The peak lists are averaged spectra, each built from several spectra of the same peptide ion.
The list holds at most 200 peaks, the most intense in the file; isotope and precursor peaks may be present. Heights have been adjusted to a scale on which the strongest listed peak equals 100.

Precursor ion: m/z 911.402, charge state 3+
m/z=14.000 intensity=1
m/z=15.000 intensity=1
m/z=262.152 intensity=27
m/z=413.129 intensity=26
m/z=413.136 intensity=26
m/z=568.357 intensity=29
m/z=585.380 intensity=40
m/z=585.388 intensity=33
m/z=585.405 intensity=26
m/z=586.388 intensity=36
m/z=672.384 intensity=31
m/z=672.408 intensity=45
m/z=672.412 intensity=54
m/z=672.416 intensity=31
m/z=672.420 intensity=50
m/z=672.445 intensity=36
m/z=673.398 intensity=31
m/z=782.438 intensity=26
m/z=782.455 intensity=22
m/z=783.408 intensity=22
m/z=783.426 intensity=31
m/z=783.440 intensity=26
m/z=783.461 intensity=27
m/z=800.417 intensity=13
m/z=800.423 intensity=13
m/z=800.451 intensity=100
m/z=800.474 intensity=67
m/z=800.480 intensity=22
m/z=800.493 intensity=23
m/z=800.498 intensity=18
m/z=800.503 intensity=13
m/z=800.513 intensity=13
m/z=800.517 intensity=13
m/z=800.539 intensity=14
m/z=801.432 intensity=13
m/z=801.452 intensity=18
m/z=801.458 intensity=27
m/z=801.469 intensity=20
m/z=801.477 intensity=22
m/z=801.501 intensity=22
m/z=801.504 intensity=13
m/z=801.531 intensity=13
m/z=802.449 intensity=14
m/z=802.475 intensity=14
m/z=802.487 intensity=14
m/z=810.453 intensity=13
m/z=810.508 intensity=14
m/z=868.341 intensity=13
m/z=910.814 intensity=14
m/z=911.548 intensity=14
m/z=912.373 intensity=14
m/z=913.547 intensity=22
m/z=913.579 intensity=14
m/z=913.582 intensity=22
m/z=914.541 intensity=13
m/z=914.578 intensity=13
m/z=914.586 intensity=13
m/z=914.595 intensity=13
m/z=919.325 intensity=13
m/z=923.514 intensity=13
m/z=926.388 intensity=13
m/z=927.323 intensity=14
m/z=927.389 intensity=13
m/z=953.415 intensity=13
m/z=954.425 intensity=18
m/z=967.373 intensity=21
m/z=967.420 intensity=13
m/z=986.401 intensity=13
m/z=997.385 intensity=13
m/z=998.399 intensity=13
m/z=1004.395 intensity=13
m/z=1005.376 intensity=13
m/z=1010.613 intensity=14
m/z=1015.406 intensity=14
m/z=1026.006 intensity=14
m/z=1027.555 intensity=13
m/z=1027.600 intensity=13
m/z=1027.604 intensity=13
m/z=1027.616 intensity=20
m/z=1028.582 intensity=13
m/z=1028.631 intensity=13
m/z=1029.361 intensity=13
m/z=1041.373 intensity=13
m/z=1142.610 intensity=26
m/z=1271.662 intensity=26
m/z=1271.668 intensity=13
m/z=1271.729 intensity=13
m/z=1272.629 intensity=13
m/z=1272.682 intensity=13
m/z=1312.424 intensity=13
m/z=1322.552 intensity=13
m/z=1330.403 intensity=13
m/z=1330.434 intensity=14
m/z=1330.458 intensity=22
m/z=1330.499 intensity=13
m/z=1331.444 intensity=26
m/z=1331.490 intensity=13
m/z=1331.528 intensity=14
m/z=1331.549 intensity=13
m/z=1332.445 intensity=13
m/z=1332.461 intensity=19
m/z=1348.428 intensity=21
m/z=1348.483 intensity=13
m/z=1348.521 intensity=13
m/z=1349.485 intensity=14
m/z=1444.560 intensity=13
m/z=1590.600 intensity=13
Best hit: EGEDYASDHGGDDIEDNLQSPLISR
Estimated confidence: 0.90
Modified residues: none; Formula: C112H170N32O48; Matched intensity: 23%; Order taken from the database: E1-H9, G10-D13, P21-I23, S24-R25
Peak assignments: {"262.15": "y2", "413.13": "b4-H2O", "568.36": "y5-NH3", "585.38": "y5", "672.41": "y6", "782.46": "y7-H2O", "783.43": "y7-NH3", "800.47": "y7", "913.55": "y8", "914.54": "y8 M+1", "1004.40": "b9", "1010.61": "y9-NH3", "1026.01": "y19-NH3++", "1027.60": "y9", "1142.61": "y10", "1271.66": "y11", "1330.43": "b13-H2O", "1348.48": "b13", "1349.49": "b13 M+1", "1590.60": "b15"}

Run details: The origin of the sample is Zea mays. Fragmentation type: CID.